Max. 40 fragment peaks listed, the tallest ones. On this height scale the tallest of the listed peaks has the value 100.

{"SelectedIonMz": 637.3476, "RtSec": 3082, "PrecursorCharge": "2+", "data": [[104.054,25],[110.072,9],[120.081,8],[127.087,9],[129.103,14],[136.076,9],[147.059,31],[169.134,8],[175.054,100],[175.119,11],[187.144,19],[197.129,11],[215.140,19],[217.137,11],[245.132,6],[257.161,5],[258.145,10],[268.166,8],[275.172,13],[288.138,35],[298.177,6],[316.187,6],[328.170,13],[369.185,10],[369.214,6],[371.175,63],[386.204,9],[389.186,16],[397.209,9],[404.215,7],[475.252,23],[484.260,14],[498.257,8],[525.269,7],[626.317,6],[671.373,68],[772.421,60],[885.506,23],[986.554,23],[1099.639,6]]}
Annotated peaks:
- 275.17: y2 +QK
- 404.22: y3 +E
- 475.25: y4 +A
- 671.37: y6 +PV
- 772.42: y7 +T
- 885.51: y8 +I
- 986.55: y9 +T
- 1099.64: y10 +L
- 175.05: b1 +[Carbamyl]-M
- 288.14: b2 +L
- 389.19: b3 +T
- 129.10: y1-H2O
- 257.16: y2-H2O
- 258.15: y2-NH3
- 386.20: y3-H2O
- 371.18: b3-H2O
- 484.26: b4-H2O
- 147.06: a1
- 169.13: internal PV-CO
- 187.14: internal LT-CO
- 197.13: internal PV
- 215.14: internal LT
- 268.17: internal PVA
- 298.18: internal TPV
- 316.19: internal TIT
- 369.21: internal TPVA
- 397.21: internal PVAE
- 525.27: internal PVAEQ
- 104.05: imm(M)
Top candidate: [Carbamyl]-MLTITPVAEQK
How sure: 90%
Other possibilities: none in contention
PTMs: carbamylation on the N-terminus
Molecular formula: C55H96N14O18S
Theoretical neutral mass: 1272.6748 Da
Precursor mass error: +4.6 ppm
Share of listed intensity explained: 87%
Cleavages seen: 8 of 10
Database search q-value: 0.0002
Species: Candidatus Nitrospira
Observed mass: 1272.681 Da

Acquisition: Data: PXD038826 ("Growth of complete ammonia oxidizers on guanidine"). Species of origin: Candidatus Nitrospira inopinata. Digestion: trypsin. How were the spectra acquired? On Q Exactive HF, using HCD.